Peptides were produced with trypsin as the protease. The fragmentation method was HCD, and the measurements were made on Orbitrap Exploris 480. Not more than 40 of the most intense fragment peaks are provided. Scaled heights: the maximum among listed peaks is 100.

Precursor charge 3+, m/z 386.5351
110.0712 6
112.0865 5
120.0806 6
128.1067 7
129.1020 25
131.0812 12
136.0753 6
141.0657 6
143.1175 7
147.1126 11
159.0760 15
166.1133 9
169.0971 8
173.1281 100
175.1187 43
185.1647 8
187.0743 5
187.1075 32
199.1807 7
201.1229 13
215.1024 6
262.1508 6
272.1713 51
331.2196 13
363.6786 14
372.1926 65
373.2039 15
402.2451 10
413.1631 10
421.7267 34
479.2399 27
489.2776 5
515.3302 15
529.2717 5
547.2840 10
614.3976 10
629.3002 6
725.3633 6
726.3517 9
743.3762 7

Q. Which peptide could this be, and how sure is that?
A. TVDVPAEDRR (prob. 0.99)

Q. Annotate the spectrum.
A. 112.0865 [immonium R-NH3], 166.1133 [y2++], 169.0971 [internal PA], 173.1281 [a2], 175.1187 [y1], 187.1075 [internal VD-CO], 201.1229 [b2], 215.1024 [internal VD], 331.2196 [y2], 363.6786 [y6-NH3++], 372.1926 [y6++], 413.1631 [internal PAED], 421.7267 [y7++], 479.2399 [y8++], 629.3002 [y5-NH3], 725.3633 [y6-H2O], 726.3517 [y6-NH3], 743.3762 [y6]

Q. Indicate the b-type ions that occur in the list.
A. b2.

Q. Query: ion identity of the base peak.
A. The m/z 173.1281 peak is a2, meaning the first 2 residues (TV), charge 1+, minus CO.